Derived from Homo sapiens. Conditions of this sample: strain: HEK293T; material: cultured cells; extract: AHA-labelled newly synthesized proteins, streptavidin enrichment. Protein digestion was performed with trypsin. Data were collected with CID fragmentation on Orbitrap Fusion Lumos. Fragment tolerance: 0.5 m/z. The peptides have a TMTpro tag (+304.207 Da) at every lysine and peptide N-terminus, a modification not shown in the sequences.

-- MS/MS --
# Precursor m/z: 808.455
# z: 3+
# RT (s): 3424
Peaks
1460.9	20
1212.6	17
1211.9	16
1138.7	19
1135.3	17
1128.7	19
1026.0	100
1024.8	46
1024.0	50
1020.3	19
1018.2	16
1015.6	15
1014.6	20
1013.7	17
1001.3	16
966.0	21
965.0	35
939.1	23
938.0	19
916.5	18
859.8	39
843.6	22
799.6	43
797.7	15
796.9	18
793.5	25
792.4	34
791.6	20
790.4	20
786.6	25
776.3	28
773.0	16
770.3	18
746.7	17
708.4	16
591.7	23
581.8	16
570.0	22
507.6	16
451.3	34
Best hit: AEPPAATASAASATGVFPAK [toss-up, 50%]
Measured neutral mass: 2422.343 Da
Matched peaks: 451.3 y1 +K, 792.4 y14^2, 770.3 b5, 1013.7 b8 +ATA